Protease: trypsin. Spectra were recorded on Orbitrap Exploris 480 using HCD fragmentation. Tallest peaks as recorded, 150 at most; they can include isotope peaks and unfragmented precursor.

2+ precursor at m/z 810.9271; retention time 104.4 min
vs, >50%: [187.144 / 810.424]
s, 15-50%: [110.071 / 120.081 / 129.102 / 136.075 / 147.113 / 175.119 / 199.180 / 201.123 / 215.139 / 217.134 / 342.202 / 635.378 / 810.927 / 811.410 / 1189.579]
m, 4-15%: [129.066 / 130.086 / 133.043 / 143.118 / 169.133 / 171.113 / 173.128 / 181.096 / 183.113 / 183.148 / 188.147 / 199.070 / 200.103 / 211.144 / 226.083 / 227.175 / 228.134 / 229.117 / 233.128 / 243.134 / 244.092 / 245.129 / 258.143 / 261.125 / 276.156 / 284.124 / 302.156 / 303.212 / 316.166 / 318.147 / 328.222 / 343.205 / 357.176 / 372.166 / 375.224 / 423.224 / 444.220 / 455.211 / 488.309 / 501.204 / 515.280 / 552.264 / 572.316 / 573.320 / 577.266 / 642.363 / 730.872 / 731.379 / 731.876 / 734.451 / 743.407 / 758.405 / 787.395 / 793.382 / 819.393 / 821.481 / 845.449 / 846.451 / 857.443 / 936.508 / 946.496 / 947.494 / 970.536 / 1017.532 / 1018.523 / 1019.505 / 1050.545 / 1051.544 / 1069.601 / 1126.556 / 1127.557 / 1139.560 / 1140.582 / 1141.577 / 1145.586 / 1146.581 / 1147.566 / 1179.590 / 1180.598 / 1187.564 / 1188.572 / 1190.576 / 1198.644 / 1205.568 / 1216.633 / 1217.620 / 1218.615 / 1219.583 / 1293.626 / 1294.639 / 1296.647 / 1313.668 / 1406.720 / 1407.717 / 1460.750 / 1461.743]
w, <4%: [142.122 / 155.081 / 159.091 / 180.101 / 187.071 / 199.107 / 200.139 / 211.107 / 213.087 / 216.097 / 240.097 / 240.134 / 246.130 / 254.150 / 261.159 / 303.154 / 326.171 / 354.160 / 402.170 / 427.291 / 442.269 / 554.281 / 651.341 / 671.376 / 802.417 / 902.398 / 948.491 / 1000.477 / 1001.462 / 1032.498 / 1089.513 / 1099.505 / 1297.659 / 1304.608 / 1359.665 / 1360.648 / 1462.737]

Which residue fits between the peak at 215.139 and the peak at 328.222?
The spacing comes out at 113.083. That corresponds to leucine or isoleucine (L/I), residue mass 113.084.

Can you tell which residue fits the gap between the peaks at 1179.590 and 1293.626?
With a residue mass of 114.043, asparagine (N) matches the gap of 114.036.

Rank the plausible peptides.
TILNENDSVFLVEK
How sure: almost certain

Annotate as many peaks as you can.
imm. F 120.081
y_1-H2O 129.102
y_1-NH3 130.086
y_1 147.113
a_2 187.144
a_2 13C 188.147
b_2 215.139
y_2-H2O 258.143
y_2 276.156
b_3 328.222
int. LVE 342.202
int. LVE 13C 343.205
int. LNE 357.176
y_3 375.224
b_4 442.269
y_4 488.309
b_5-NH3 554.281
y_5 635.378
y_6 734.451
p-NH3++ 802.417
p++ 810.927
y_7 821.481
y_8 936.508
y_9 1050.545
y_9 13C 1051.544
y_10 1179.590
y_10 13C 1180.598
y_11 1293.626
y_11 13C 1294.639
y_12 1406.720
y_12 13C 1407.717

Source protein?
Protein zwilch homolog (Zwilch, Q8R060), residues 53 to 66.

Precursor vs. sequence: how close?
Expected m/z 810.9276; deviation -0.6 ppm.

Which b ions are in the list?
b2, b3 and b4.

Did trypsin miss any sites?
None were missed.